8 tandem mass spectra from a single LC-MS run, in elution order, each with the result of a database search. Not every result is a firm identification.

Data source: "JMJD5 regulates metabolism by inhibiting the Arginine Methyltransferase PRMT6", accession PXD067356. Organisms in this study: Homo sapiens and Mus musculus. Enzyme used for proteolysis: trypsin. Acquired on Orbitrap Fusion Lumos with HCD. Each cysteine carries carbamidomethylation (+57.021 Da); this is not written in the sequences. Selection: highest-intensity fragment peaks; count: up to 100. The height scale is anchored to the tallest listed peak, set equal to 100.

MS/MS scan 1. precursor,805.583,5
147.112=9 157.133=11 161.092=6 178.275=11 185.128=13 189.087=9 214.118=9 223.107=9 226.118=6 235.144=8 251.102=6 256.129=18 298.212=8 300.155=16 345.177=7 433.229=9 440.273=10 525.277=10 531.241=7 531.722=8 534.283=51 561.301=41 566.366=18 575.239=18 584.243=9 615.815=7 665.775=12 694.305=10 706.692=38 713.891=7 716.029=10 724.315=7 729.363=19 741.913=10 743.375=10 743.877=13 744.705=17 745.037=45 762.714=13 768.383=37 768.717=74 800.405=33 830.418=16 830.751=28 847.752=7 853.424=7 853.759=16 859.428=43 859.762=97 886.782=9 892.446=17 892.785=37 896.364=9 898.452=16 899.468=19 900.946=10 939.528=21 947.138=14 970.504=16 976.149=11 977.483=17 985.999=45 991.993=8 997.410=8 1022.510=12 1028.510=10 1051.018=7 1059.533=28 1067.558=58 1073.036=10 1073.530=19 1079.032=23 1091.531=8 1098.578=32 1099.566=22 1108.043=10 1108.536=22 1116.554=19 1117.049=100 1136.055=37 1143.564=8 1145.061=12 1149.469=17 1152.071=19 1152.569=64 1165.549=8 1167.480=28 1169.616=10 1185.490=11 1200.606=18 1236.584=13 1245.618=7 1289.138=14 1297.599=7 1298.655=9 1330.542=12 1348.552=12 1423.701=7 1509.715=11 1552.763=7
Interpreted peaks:
mz,ion
147.112,y1
440.273,y3
729.363,y6
899.468,y8
970.504,y9
1067.558,y10
534.283,y10++
615.815,y11++
743.375,y14++
1022.510,y19++
1073.036,y20++
1116.554,y21++
744.705,y21+++
1152.071,y22++
768.383,y22+++
830.418,y24+++
859.428,y25+++
892.446,y26+++
189.087,b2
531.241,b5
694.305,b6
896.364,b8
997.410,b9
1185.490,b11
1348.552,b12
525.277,y10-H2O++
1108.043,y21-NH3++
1143.564,y22-NH3++
1167.480,b11-H2O
1330.542,b12-H2O
161.092,a2
226.118,PAG internal
256.129,PSA internal
345.177,SSVA internal
743.877,y14++ iso1
745.037,y21+++ iso1
768.717,y22+++ iso1
830.751,y24+++ iso1
859.762,y25+++ iso1
892.785,y26+++ iso1
1073.530,y20++ iso1
1108.536,y21-NH3++ iso1
1117.049,y21++ iso1
1152.569,y22++ iso1
Interpretation: TSLDNYSDTTSYVSSVASTSSDRIPSAYPAGLSSDRHK as its M+1 isotope (confidence 99%)
Explained intensity: 57% | Bonds covered: 21 of 37

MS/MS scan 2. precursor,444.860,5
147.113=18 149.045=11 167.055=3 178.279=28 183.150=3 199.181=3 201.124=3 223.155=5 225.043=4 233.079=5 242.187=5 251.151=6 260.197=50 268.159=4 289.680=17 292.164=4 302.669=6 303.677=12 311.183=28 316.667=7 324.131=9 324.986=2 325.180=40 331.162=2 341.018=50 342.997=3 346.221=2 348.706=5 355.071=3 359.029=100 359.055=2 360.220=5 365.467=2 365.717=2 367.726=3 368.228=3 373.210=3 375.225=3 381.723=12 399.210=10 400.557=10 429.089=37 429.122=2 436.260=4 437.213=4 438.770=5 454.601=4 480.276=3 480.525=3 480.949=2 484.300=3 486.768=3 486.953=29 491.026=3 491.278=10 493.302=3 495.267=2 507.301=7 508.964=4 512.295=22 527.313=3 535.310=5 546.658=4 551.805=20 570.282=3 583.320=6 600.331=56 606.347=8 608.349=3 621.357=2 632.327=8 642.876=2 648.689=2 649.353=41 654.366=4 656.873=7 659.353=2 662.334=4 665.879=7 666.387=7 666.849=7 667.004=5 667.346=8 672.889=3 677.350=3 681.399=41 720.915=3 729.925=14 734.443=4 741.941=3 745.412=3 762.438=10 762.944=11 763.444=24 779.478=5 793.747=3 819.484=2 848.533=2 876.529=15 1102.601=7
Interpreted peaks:
mz,ion
147.113,y1
260.197,y2
375.225,y3
583.320,y5
292.164,y5++
348.706,y6++
681.399,y12++
454.601,y12+++
729.925,y13++
486.953,y13+++
399.210,b3
512.295,b4
649.353,b5
325.180,b5++
762.438,b6
381.723,b6++
762.944,b13++
508.964,b13+++
819.484,b14++
546.658,b14+++
654.366,b17+++
242.187,y2-H2O
672.889,y12-NH3++
720.915,y13-H2O++
495.267,b4-NH3
632.327,b5-NH3
316.667,b5-NH3++
745.412,b6-NH3
373.210,b6-NH3++
484.300,a4
621.357,a5
734.443,a6
324.131,HAD internal
437.213,LHAD internal
535.310,QRLH internal
Interpretation: (carb)-AQRLHLPPVRLAELHADLK (confidence 75%); none of these (confidence 25%)

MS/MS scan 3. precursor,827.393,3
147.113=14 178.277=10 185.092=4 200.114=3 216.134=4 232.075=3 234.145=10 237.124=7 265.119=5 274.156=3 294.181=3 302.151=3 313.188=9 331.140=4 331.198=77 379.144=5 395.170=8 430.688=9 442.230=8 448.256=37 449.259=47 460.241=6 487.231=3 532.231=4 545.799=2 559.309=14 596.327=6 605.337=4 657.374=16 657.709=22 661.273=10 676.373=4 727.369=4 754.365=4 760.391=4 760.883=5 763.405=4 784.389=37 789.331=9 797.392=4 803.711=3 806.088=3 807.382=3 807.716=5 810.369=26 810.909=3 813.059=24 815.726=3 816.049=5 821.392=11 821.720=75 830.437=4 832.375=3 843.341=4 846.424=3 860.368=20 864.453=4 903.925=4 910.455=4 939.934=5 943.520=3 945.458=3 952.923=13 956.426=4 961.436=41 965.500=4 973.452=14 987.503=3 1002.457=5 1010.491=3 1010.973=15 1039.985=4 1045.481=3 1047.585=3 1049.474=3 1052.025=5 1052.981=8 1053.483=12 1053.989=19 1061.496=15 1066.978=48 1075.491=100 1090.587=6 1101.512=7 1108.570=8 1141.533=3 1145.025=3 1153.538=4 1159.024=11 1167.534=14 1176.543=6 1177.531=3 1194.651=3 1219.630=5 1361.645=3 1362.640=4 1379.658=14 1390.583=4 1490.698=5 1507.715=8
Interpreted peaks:
mz,ion
147.113,y1
234.145,y2
331.198,y3
460.241,y4
559.309,y5
830.437,y7
943.520,y8
1090.587,y9
545.799,y9++
1219.630,y10
1379.658,y11
1507.715,y12
754.365,y12++
810.909,y13++
846.424,y14++
910.455,y15++
1010.491,y17++
200.114,b1
532.231,b4
661.273,b5
331.140,b5++
789.331,b6
395.170,b6++
860.368,b7
430.688,b7++
973.452,b8
487.231,b8++
1101.512,b9
1390.583,b11
903.925,b14++
961.436,b15++
1010.973,b16++
1075.491,b17++
1167.534,b19++
216.134,y2-H2O
313.188,y3-H2O
442.230,y4-H2O
1361.645,y11-H2O
1362.640,y11-NH3
1490.698,y12-NH3
843.341,b7-NH3
956.426,b8-NH3
952.923,b15-NH3++
1002.457,b16-NH3++
1066.978,b17-NH3++
1159.024,b19-NH3++
832.375,a7
945.458,a8
821.392,p-H2O+++
821.720,p-NH3+++
185.092,PS internal
Interpretation: (carb)-RCTAEQALQCEFLRDVEPSK (confidence 50%); none of these (confidence 50%)

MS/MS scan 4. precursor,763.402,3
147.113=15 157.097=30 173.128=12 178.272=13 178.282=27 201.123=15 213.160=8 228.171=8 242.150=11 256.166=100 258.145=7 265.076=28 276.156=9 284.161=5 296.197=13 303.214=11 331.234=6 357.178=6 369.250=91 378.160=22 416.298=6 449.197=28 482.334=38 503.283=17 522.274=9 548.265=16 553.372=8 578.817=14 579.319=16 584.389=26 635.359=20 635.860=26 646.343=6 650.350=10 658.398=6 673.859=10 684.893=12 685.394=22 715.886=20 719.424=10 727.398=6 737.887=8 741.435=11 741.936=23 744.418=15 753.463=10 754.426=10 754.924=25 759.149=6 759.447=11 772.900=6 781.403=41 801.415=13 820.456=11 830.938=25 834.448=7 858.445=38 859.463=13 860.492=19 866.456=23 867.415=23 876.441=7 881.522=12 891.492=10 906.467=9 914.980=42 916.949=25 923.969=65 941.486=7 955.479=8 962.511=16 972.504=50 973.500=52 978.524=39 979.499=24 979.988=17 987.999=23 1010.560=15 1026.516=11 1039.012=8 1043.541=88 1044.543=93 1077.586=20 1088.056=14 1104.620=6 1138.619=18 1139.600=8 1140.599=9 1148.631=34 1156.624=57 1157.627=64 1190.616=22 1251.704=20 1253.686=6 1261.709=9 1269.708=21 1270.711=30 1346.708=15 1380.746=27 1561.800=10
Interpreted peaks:
mz,ion
147.113,y1
416.298,y3
719.424,y6
834.448,y7
962.511,y8
1190.616,y10
1346.708,y12
673.859,y12++
737.887,y13++
1561.800,y14
781.403,y14++
830.938,y15++
866.456,y16++
923.969,y17++
987.999,y18++
1044.543,y19++
1088.056,y20++
201.123,b2
727.398,b7
296.197,b3-H2O
173.128,a2
258.145,AVS internal
357.178,LQD internal
Interpretation: LSLQDAVSQGVIDQDMATRLK (confidence 99%)
Explained intensity: 22% | Bonds covered: 15 of 20

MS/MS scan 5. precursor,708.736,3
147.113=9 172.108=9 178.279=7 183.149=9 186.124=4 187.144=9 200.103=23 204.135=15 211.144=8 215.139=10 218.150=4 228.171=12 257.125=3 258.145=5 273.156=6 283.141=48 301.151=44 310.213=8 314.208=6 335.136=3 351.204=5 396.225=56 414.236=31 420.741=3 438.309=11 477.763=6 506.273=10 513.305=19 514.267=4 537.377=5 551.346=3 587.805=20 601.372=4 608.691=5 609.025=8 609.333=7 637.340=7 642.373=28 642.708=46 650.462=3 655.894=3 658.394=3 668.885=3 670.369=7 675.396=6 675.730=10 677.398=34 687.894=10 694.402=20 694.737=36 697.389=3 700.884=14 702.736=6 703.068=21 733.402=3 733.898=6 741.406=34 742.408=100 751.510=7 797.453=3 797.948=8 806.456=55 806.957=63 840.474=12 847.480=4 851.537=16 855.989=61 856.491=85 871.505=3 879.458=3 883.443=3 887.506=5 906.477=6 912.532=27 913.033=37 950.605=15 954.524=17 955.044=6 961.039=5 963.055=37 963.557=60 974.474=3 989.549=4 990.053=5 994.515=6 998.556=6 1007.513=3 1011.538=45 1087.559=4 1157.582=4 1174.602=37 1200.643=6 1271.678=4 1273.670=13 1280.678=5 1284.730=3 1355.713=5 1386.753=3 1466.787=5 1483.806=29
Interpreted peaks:
mz,ion
147.113,y1
204.135,y2
351.204,y3
514.267,y4
670.369,y5
741.406,y6
840.474,y7
420.741,y7++
954.524,y8
477.763,y8++
1011.538,y9
506.273,y9++
1174.602,y10
587.805,y10++
1273.670,y11
637.340,y11++
1386.753,y12
1483.806,y13
742.408,y13++
806.456,y14++
855.989,y15++
912.532,y16++
608.691,y16+++
963.055,y17++
642.373,y17+++
675.396,y18+++
200.103,b2
301.151,b3
414.236,b4
513.305,b5
851.537,b8
950.605,b9
1284.730,b12
887.506,b16++
961.039,b17++
989.549,b18++
186.124,y2-H2O
994.515,y9-NH3
1157.582,y10-NH3
1466.787,y13-NH3
733.898,y13-NH3++
797.948,y14-NH3++
847.480,y15-NH3++
283.141,b3-H2O
396.225,b4-H2O
797.453,b15-NH3++
172.108,a2
273.156,a3
702.736,p-H2O+++
703.068,p-NH3+++
183.149,PI-CO internal
187.144,TI-CO internal
211.144,PI internal
215.139,TI internal
228.171,VK internal
310.213,PIV internal
314.208,VTI internal
335.136,YGN internal
438.309,IVKP internal
609.025,y16+++ iso1
642.708,y17+++ iso1
675.730,y18+++ iso1
806.957,y14++ iso1
856.491,y15++ iso1
913.033,y16++ iso1
963.557,y17++ iso1
990.053,b18++ iso1
Interpretation: (carb)-GVTIVKPIVYGNVARYFGK (confidence 85%); none of these (confidence 15%)
Explained intensity: 85% | Bonds covered: 18 of 18

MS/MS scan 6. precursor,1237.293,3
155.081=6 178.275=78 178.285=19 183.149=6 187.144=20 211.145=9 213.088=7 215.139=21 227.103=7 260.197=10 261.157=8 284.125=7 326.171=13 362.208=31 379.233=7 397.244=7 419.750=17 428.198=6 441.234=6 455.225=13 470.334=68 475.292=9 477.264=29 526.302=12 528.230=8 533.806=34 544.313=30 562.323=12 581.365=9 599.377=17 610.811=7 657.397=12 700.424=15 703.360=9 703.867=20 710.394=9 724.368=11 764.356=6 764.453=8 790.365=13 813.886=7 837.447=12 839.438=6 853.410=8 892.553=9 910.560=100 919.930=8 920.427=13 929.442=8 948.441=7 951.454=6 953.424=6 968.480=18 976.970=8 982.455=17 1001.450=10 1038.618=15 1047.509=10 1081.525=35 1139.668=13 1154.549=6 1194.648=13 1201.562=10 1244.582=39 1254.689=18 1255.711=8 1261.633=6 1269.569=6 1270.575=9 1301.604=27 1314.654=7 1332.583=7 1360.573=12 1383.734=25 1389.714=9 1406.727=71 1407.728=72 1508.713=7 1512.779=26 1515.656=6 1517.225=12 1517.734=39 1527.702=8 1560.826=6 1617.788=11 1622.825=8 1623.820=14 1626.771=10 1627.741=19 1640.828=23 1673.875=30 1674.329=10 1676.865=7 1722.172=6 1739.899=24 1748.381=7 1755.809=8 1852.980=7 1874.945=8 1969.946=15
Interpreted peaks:
mz,ion
261.157,y2
710.394,y6
839.438,y7
968.480,y8
1194.648,y10
1406.727,y12
703.867,y12++
1673.875,y15
837.447,y15++
1517.225,y27++
215.139,b2
362.208,b3
475.292,b4
562.323,b5
1560.826,b14
1874.945,b17
951.454,y8-NH3
1508.713,y27-NH3++
544.313,b5-H2O
657.397,b6-H2O
187.144,a2
326.171,LPD internal
428.198,CPGL internal
1407.728,y12 iso1
1517.734,y27++ iso1
Interpretation: TLFLSIPESRSSIEDAQCPGLPDLIEENHVVNK as its M+2 isotope (confidence 75%); TLFLSIPESRSSIEDAQ(deam)CPGLPDLIEENHVVNK as its M+1 isotope (confidence 15%)
The extra dalton could be deamidation or an isotope peak.
Likely co-fragmented peptide: KYYPTAEEVYGPEVETIVQEEDTQPLTEPIIK, charge 3, m/z 1236.95; its peaks: y2 260.197, y4 470.334, y5 599.377, y6 700.424, b6 724.368, b7 853.410, y8 910.560, b8 982.455, y9 1038.618, b9 1081.525, y10 1139.668, b10 1244.582, y11 1254.689, b11 1301.604, y12 1383.734, y13 1512.779, b13 1527.702, b14 1626.771, y14 1640.828, y15 1739.899, b15 1755.809, y16 1852.980, b17 1969.946

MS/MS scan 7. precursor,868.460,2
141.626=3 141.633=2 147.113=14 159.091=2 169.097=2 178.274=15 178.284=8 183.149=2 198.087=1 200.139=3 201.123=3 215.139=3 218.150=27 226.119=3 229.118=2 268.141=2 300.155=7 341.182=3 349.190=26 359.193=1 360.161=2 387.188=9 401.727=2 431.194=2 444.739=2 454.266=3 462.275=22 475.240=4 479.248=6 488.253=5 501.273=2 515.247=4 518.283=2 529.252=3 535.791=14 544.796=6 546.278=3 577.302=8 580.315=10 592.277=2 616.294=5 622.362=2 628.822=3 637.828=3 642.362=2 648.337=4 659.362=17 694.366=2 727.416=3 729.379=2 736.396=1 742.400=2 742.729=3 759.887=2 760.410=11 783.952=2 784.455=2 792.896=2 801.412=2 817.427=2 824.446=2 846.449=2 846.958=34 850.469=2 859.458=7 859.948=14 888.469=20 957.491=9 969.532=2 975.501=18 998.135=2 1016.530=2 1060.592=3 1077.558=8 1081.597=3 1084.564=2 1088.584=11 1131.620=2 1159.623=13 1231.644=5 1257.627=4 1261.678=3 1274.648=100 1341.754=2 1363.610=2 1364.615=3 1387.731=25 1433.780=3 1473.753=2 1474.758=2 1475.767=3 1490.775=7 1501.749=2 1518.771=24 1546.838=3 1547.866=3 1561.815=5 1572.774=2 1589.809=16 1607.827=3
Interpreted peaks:
mz,ion
147.113,y1
218.150,y2
349.190,y3
462.275,y4
577.302,y5
648.337,y6
1077.558,y11
1261.678,y13
475.240,b3
546.278,b4
659.362,b5
760.410,b6
817.427,b7
888.469,b8
444.739,b8++
975.501,b9
488.253,b9++
1088.584,b10
544.796,b10++
1159.623,b11
580.315,b11++
1274.648,b12
637.828,b12++
1387.731,b13
694.366,b13++
1518.771,b14
759.887,b14++
1589.809,b15
200.139,y2-H2O
201.123,y2-NH3
529.252,b4-NH3
742.400,b6-H2O
957.491,b9-H2O
479.248,b9-H2O++
535.791,b10-H2O++
1257.627,b12-NH3
628.822,b12-H2O++
1501.749,b14-NH3
1572.774,b15-NH3
518.283,a4
1060.592,a10
1131.620,a11
1490.775,a14
1561.815,a15
859.458,p-H2O++
859.948,p-NH3++
215.139,IT internal
229.118,DI internal
300.155,LAD internal
360.161,DIM internal
387.188,SLAD internal
431.194,ADIM internal
Interpretation: (carb)-FQRAITGASLADIMAK (confidence 35%); none of these (confidence 65%)

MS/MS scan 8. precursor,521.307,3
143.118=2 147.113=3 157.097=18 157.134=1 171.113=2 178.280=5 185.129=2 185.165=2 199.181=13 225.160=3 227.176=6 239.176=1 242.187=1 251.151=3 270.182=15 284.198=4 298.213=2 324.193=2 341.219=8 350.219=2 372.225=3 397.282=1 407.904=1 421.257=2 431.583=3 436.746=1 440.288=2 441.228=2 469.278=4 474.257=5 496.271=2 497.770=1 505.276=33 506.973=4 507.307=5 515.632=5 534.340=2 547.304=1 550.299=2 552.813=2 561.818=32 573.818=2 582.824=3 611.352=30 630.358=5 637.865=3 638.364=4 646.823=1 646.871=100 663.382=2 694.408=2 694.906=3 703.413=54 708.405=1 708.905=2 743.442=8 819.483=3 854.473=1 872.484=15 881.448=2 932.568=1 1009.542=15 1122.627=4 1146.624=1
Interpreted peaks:
mz,ion
147.113,y1
474.257,y4
630.358,y5
743.442,y6
372.225,y6++
872.484,y7
436.746,y7++
1009.542,y8
505.276,y8++
1122.627,y9
561.818,y9++
611.352,y10++
407.904,y10+++
646.871,y11++
431.583,y11+++
703.413,y12++
469.278,y12+++
157.097,b1
270.182,b2
341.219,b3
440.288,b4
708.405,b12++
854.473,y7-H2O
496.271,y8-H2O++
552.813,y9-H2O++
637.865,y11-H2O++
694.408,y12-H2O++
694.906,y12-NH3++
242.187,a2
515.632,p-NH3+++
143.118,AV-CO internal
157.134,LA-CO internal
171.113,AV internal
185.129,LA internal
251.151,IH internal
284.198,LAV internal
350.219,VIH internal
397.282,LAVI internal
421.257,AVIH internal
638.364,y11-H2O++ iso1
708.905,b12++ iso1
Interpretation: (carb)-LLAVIHELRPTEK (confidence 85%); none of these (confidence 15%)
Explained intensity: 86% | Bonds covered: 10 of 12